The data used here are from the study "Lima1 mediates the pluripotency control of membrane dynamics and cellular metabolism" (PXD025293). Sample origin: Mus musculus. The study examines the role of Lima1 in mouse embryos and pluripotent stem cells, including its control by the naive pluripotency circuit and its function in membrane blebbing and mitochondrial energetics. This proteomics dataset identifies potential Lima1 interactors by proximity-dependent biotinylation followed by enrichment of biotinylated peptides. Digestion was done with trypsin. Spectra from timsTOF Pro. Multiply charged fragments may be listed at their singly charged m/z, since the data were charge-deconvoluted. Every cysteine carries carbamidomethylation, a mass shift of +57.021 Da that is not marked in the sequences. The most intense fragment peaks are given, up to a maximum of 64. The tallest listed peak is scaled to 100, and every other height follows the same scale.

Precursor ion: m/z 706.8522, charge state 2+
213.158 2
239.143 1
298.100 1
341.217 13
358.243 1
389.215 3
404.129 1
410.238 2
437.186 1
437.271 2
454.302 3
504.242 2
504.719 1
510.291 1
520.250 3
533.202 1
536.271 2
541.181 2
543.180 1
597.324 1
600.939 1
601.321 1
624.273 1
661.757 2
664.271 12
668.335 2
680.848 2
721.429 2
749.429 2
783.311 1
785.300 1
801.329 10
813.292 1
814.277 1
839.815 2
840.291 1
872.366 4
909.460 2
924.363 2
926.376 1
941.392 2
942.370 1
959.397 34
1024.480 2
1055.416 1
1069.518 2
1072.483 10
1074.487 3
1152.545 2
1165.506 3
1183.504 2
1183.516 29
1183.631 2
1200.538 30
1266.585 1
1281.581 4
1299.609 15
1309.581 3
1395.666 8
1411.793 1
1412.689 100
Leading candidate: LVQISAHCDQNK
How sure: 99%
Next best: -
Chemical formula: C58H97N19O20S
Mass error: +1.4 ppm
Species: Mus musculus
Observed mass: 1411.690 Da
Stretches of unproven order: none
What each peak is: 389.22 [y3] | 504.24 [y4] | 664.27 [y5] | 801.33 [y6] | 872.37 [y7] | 959.40 [y8] | 1072.48 [y9] | 1200.54 [y10] | 1299.61 [y11] | 213.16 [b2] | 341.22 [b3] | 454.30 [b4] | 749.43 [b7] | 909.46 [b8] | 1024.48 [b9] | 1152.55 [b10] | 1266.59 [b11] | 783.31 [y6-H2O] | 941.39 [y8-H2O] | 942.37 [y8-NH3] | 1183.52 [y10-NH3] | 437.27 [b4-NH3] | 1412.69 [prec] | 541.18 [int(HCDQ)]